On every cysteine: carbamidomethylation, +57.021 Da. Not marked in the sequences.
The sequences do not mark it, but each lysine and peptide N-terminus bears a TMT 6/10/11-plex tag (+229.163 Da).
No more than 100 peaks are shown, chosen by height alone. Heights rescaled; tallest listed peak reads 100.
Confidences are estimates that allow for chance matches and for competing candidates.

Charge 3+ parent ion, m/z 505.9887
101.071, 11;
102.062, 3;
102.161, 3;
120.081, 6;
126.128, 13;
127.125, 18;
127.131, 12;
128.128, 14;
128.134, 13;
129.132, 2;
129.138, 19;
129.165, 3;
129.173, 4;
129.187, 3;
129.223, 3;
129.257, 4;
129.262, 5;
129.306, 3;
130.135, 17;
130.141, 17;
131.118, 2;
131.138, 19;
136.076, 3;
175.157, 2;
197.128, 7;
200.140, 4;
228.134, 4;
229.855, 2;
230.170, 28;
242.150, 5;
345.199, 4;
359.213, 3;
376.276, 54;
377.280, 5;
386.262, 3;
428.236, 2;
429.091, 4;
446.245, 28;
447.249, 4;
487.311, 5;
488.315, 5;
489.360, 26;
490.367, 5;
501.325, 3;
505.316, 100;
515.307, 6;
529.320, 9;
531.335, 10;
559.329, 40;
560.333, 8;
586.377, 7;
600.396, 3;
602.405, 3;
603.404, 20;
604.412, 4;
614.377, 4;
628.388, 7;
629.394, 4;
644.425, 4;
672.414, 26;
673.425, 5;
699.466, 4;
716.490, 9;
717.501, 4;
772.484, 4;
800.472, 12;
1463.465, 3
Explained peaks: {"101.071": "imm Q", "126.128": "reporter", "127.125": "reporter", "127.131": "reporter", "128.128": "reporter", "128.134": "reporter", "129.132": "reporter", "129.138": "reporter", "130.135": "reporter", "130.141": "reporter", "131.138": "reporter", "200.140": "int LN-CO", "228.134": "int LN", "230.170": "whole tag", "242.150": "int LQ", "345.199": "b1", "376.276": "y1", "377.280": "y1+i", "428.236": "b2-H2O", "446.245": "b2", "447.249": "b2+i", "489.360": "y2", "490.367": "y2+i", "531.335": "a3", "559.329": "b3", "560.333": "b3+i", "603.404": "y3", "604.412": "y3+i", "672.414": "b4", "699.466": "y4-NH3", "716.490": "y4", "800.472": "b5"}
ID: DTILQLNLK 99%
Mods: only the fixed ones
Elemental formula: C63[13C]8H124N14[15N]2O19
Cleavages seen: 8 of 8
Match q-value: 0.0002

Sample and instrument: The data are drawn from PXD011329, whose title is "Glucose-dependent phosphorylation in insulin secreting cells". The sample was taken from Rattus norvegicus. Sample conditions: strain: INS-1E; material: cell lysate; medium: Krebs-Ringer bicarbonate HEPES buffer; multiplexed conditions: high glucose 16.7 mM and low glucose 2.5 mM at 5, 30 and 60 min. Digestion protease: trypsin. Mass spectrometer: LTQ Orbitrap Elite.